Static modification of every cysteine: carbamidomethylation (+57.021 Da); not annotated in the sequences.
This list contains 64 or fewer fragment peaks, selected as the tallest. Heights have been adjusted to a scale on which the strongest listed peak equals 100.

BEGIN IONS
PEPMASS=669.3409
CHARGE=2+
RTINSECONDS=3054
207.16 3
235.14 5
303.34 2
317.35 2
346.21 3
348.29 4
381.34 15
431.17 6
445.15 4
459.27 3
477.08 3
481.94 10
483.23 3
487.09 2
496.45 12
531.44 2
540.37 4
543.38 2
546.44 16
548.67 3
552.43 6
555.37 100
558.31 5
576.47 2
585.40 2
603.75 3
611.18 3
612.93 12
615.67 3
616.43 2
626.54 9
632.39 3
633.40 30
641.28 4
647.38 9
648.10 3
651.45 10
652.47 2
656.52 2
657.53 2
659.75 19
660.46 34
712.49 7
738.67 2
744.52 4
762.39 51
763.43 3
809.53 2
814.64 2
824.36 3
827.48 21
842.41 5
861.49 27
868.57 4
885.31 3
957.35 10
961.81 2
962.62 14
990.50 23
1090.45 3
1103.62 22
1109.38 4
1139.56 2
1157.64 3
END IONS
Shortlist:
1) LDFTVEHDSLR[Label:13C(6)] (firm)
PTMs: a heavy SILAC label on R11 | Theoretical neutral mass: 1336.6719 Da | Precursor error: -3.4 ppm | Protein match: BOS complex subunit NOMO1 (Nomo1, Q6GQT9) | Position in protein: 301-311 | Residues the ladder does not order: S9-L10
What each peak is: 555.37: y9^2+; 762.39: y6; 660.46: p-18^2+; 633.40: y5; 861.49: y7; 546.44: y9-18^2+; 381.34: y3; 962.62: y8; 612.93: y10^2+; 496.45: y4; 957.35: b8; 481.94: y8^2+; 842.41: b7; 558.31: b5-18; 348.29: a3; 459.27: b4-18; 824.36: b7-18; 1157.64: b10; 763.43: y6 iso1; 1139.56: b10-18; 317.35: y5^2+; 576.47: b5

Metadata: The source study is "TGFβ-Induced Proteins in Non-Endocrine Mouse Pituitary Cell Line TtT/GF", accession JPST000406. The sample originates from Mus musculus. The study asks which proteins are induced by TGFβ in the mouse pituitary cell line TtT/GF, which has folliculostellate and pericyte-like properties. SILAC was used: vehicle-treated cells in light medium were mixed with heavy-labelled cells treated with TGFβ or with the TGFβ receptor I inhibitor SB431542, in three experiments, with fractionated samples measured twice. Sample conditions: strain: TtT/GF; material: cultured cells; silac mix: vehicle (light) and TGFβ (heavy); fraction: fraction 3. Peptides were produced with trypsin as the protease. What were the spectra measured on? LTQ Orbitrap. Fragment tolerance: 0.5 m/z.